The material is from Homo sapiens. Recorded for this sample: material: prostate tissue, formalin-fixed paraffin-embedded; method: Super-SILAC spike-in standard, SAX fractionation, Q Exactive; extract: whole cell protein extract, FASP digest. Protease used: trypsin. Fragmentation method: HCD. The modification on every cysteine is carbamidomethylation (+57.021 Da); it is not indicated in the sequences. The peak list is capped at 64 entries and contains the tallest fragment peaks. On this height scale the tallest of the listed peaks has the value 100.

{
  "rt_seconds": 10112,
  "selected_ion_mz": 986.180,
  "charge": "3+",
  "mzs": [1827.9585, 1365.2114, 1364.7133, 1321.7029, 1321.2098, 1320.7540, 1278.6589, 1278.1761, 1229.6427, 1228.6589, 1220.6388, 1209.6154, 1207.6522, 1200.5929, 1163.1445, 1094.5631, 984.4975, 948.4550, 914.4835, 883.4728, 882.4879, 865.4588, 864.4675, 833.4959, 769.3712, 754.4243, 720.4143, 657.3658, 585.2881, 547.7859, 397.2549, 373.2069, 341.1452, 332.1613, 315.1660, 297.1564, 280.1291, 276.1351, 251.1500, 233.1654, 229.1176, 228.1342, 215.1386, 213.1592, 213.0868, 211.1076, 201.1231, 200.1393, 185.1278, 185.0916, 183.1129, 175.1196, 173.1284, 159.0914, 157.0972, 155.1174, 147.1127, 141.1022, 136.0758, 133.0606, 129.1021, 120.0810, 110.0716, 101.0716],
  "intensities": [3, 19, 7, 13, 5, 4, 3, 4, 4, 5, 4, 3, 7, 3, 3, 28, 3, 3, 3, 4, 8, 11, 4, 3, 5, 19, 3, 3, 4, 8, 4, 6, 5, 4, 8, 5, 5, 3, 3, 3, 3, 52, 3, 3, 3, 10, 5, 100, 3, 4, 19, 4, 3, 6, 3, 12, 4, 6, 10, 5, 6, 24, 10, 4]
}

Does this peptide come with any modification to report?
Yes, the following: deamidation on N8.

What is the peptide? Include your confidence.
NLSSDDAN[Deamidated]VLVWHALLLPDQPPYHLK
How sure: 0.98

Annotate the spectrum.
147.1127 → y1
397.2549 → y3
657.3658 → y5
754.4243 → y6
882.4879 → y7
1094.5631 → y9
547.7859 → y9^2
1207.6522 → y10
1320.7540 → y11
1827.9585 → y15
914.4835 → y15^2
1163.1445 → y20^2
1220.6388 → y21^2
1278.1761 → y22^2
1321.7029 → y23^2
1365.2114 → y24^2
228.1342 → b2
315.1660 → b3
129.1021 → y1-H2O
865.4588 → y7-NH3
211.1076 → b2-NH3
297.1564 → b3-H2O
200.1393 → a2
173.1284 → internal-LS-CO
183.1129 → internal-LS-H2O
185.0916 → internal-PD-CO
185.1278 → internal-AL
201.1231 → internal-LS
213.0868 → internal-PD
213.1592 → internal-VL
251.1500 → internal-HL
341.1452 → internal-PDQ
101.0716 → immonium Q
110.0716 → immonium H
136.0758 → immonium Y
159.0914 → immonium W

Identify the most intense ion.
That peak, m/z 200.1393, is a2: the first 2 residues (NL), charge 1+, minus CO.

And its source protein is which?
Ubiquitin/ISG15-conjugating enzyme E2 L6 (UBE2L6, O14933), residues 24 to 49.